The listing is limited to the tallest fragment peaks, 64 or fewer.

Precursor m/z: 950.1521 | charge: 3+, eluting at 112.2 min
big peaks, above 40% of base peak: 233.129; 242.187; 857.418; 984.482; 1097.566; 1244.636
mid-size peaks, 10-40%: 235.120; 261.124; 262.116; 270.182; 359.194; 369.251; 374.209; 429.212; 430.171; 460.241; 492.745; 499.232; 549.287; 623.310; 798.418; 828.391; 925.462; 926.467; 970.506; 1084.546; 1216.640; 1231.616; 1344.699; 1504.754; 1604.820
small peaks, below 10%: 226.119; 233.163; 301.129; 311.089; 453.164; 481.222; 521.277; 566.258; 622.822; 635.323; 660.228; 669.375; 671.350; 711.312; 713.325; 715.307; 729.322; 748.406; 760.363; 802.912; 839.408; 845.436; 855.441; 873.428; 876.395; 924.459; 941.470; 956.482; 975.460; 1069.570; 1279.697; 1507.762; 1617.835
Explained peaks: 359.194 -> y(3) +PDK | 460.241 -> y(4) +T | 623.310 -> y(5) +Y | 760.363 -> y(6) +H | 857.418 -> y(7) +P | 429.212 -> y(7)++ | 970.506 -> y(8) +I | 1084.546 -> y(9) +N | 1231.616 -> y(10) +F | 1344.699 -> y(11) +L | 1507.762 -> y(12) +Y | 1604.820 -> y(13) +P | 802.912 -> y(13)++ | 270.182 -> b(2) +(+57.02)-VL | 369.251 -> b(3) +V | 669.375 -> b(5) +YH | 798.418 -> b(6) +E | 855.441 -> b(7) +G | 984.482 -> b(8) +E | 492.745 -> b(8)++ | 1097.566 -> b(9) +L | 549.287 -> b(9)++ | 1244.636 -> b(10) +F | 622.822 -> b(10)++ | 671.350 -> b(11)++ +P | 1504.754 -> b(12) +Y | 1617.835 -> b(13) +L | 839.408 -> y(7)-H2O | 242.187 -> a(2) | 956.482 -> a(8) | 1069.570 -> a(9) | 1216.640 -> a(10) | 233.129 -> internal PY-CO | 235.120 -> internal PH | 261.124 -> internal PY | 301.129 -> internal YH | 374.209 -> internal PYL | 430.171 -> internal YHE | 499.232 -> internal PHYT | 521.277 -> internal LFPY | 635.323 -> internal PYLFN | 711.312 -> internal PHYTPD | 748.406 -> internal PYLFNI
Peptide: (+57.02)-VLVYHEGELFPYLFNIPHYTPDK (confidence 0.50); or something else (confidence 0.50)

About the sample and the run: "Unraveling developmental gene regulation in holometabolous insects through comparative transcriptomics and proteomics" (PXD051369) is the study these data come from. The sample material stems from Bombyx mori. Recorded for this sample: material: whole animal; time: pupa, day 3 post-pupation; stage: pupa. Peptides were produced with trypsin as the protease. Fragment spectra were generated by HCD and measured on Orbitrap Exploris 480.